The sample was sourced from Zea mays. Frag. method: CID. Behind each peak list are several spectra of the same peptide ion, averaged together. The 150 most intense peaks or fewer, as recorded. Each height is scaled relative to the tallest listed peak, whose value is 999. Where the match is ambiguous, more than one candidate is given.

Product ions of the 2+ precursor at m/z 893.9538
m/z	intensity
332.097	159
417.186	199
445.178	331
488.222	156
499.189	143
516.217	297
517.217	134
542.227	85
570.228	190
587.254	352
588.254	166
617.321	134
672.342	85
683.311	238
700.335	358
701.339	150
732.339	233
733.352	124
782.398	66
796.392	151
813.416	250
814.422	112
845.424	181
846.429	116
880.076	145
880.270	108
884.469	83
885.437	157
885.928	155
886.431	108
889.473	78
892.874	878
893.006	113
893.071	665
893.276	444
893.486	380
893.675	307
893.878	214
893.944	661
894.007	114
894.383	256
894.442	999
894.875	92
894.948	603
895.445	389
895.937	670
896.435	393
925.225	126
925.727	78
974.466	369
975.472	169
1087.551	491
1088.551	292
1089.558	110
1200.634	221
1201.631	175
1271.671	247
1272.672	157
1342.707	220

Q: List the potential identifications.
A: C[+57.0215]GNIAAILELDENLNK (prob. 99%)

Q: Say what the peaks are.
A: 894.442 is precursor++ M+1, 893.944 is precursor++, 894.948 is precursor++ M+2, 1087.551 is y9, 895.445 is precursor++ M+3, 974.466 is y8, 700.335 is b7, 587.254 is b6, 445.178 is b4, 516.217 is b5, 1088.551 is y9 M+1, 813.416 is b8, 1271.671 is y11, 683.311 is b7-NH3, 732.339 is y6, 1200.634 is y10, 1342.707 is y12, 417.186 is a4, 570.228 is b6-NH3, 845.424 is y7, 1201.631 is y10 M+1, 975.472 is y8 M+1, 588.254 is b6 M+1, 332.097 is b3, 1272.672 is y11 M+1, 885.437 is precursor-NH3++, 488.222 is a5, 885.928 is precursor-NH3++ M+1, 796.392 is b8-NH3, 701.339 is b7 M+1, 499.189 is b5-NH3, 517.217 is b5 M+1, 617.321 is y5, 733.352 is y6 M+1, 846.429 is y7 M+1, 814.422 is b8 M+1, 1089.558 is y9 M+2, 886.431 is precursor-NH3++ M+2, 672.342 is a7

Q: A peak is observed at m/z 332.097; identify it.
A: The m/z 332.097 peak is b3, meaning the first 3 residues (CGN), charge 1+.

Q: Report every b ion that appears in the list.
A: b3, b4, b5, b6, b7 and b8.

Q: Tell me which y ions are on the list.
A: y5, y6, y7, y8, y9, y10, y11 and y12.